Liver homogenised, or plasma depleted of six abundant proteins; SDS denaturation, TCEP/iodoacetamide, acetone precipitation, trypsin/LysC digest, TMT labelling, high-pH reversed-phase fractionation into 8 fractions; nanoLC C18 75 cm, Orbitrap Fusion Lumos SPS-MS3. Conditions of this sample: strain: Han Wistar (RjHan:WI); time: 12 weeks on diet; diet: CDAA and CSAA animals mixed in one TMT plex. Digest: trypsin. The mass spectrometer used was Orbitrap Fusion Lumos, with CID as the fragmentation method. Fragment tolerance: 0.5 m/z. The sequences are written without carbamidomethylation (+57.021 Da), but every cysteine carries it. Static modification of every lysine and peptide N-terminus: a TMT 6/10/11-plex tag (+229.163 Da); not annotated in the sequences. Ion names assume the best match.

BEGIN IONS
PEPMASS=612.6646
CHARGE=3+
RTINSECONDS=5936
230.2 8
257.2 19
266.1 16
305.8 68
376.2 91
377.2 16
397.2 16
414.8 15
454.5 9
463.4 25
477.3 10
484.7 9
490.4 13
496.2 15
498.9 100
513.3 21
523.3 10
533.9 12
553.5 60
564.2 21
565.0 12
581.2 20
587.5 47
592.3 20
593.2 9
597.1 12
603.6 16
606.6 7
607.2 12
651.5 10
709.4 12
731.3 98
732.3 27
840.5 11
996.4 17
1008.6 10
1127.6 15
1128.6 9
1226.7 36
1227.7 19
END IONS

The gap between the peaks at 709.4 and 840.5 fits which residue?
Spacing 131.1 -> methionine (M), residue mass 131.0.

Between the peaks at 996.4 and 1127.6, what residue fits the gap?
Taking the difference yields 131.2, in agreement with methionine (M), residue mass 131.0.

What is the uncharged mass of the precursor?
The expression (m/z − 1.00728) × 3 evaluates to 1834.972 Da.

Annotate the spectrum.
y1 +K 376.2 | y2 +H 513.3 | y2^2 257.2 | y3^2 +P 305.8 | y4 +V 709.4 | y5 +M 840.5 | y7 +PA 1008.6 | y8^2 +P 553.5 | b5 731.3 | b6^2 +P 414.8 | b7^2 +P 463.4 | b8 +A 996.4 | b8^2 498.9 | b9 +M 1127.6 | b9^2 564.2 | b10 +V 1226.7 | b7-H2O^2 454.5 | parent-H2O^3 606.6 | y1 M+1 377.2 | b5 M+1 732.3 | b9 M+1 1128.6 | b10 M+1 1227.7

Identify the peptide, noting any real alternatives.
DSGNQPPAMVPHK
Estimated confidence: secure

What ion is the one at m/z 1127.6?
It is b9 at m/z 1127.6: the first 9 residues (DSGNQPPAM), charge 1+.

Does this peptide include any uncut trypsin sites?
Zero missed sites.

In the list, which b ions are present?
b5, b6, b7, b8, b9 and b10.